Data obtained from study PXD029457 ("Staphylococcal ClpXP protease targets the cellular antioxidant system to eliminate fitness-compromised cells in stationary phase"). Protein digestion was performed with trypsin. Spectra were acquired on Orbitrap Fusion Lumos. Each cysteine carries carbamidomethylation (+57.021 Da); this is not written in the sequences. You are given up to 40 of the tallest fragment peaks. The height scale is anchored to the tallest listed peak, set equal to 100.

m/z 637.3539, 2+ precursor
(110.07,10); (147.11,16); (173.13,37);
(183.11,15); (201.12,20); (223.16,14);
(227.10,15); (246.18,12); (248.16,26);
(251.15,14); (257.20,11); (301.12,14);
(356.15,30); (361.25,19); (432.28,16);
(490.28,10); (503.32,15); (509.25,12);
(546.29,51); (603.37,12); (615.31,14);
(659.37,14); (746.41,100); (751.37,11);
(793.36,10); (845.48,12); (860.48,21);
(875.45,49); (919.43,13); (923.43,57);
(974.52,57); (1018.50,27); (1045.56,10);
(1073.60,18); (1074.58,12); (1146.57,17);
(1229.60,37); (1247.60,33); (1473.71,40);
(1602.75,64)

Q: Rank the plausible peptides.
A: VTVNGAEIELTK (prob. 0.99)

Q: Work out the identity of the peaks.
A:
m/z 147.11: y1
m/z 173.13: a2
m/z 183.11: b2-18
m/z 201.12: b2
m/z 248.16: y2
m/z 361.25: y3
m/z 490.28: y4
m/z 603.37: y5
m/z 860.48: y8
m/z 974.52: y9
m/z 1073.60: y10
Likely also present: HINSGELDGLENEAAITK (3+, m/z 637.65): b2 251.15, y4 432.28, y5 503.32, b5 509.25, y7 746.41, y8 875.45, b9 923.43, y10 1045.56